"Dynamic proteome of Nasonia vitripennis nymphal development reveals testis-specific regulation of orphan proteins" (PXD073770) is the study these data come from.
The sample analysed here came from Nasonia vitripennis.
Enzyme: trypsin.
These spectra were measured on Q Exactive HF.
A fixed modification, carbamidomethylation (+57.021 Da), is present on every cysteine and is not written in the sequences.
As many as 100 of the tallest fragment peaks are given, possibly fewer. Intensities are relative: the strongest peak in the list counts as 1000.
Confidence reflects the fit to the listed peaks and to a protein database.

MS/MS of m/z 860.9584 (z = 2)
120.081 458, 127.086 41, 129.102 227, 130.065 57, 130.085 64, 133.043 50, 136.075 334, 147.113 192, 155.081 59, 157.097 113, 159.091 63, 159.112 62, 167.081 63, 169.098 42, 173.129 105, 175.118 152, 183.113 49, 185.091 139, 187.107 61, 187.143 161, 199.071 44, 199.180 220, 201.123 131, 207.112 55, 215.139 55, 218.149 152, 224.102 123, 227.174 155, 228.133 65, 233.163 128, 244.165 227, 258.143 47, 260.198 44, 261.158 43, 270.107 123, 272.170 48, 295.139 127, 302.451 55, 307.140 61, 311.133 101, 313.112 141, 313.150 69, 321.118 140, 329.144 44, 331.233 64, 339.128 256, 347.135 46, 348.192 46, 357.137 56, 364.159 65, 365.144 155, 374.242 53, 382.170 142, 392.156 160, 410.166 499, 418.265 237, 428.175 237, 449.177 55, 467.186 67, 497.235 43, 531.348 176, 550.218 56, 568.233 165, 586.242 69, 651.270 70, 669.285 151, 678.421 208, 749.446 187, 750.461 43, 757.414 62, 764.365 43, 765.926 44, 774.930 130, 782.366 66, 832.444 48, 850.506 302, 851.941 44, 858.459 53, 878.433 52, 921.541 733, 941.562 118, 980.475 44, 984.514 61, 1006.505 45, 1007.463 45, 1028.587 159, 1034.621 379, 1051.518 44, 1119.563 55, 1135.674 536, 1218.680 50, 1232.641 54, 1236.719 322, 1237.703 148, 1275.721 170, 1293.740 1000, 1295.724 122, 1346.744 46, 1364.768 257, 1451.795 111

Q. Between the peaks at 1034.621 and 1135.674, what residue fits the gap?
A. It works out to 101.053, which fits threonine (T) (residue mass 101.048).

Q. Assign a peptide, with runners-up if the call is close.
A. DGPSAGTTIATAFLSLAK
Confidence: 99%
Lower-ranked matches: -

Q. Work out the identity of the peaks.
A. 147.11 y1; 218.15 y2; 331.23 y3; 418.27 y4; 531.35 y5; 678.42 y6; 749.45 y7; 850.51 y8; 921.54 y9; 1034.62 y10; 1135.67 y11; 1236.72 y12; 1293.74 y13; 1364.77 y14; 1451.80 y15; 774.93 y16++; 270.11 b3; 357.14 b4; 428.18 b5; 586.24 b7; 129.10 y1-H2O; 130.09 y1-NH3; 201.12 y2-NH3; 1275.72 y13-H2O; 1346.74 y14-H2O; 765.93 y16-H2O++; 339.13 b4-H2O; 410.17 b5-H2O; 467.19 b6-H2O; 568.23 b7-H2O; 669.29 b8-H2O; 782.37 b9-H2O; 329.14 a4; 851.94 precursor-H2O++; 127.09 int(GP-CO); 155.08 int(GP); 157.10 int(PS-CO); 167.08 int(PS-H2O); 185.09 int(PS); 187.14 int(TI-CO); 215.14 int(TI); 233.16 int(FL-CO); 261.16 int(FL); 313.15 int(GPSA); 348.19 int(FLS); 120.08 immonium F

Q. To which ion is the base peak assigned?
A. Peak at m/z 1293.740, assigned y13: the last 13 residues (GTTIATAFLSLAK), charge 1+.

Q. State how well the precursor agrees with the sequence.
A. The calculated m/z equals 860.9594; accordingly, the error equals -1.2 ppm.

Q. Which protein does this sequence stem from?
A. Lon protease homolog, mitochondrial (A0A7M7HJG2), residues 893 to 910; it is shared, with other genes numbering 1.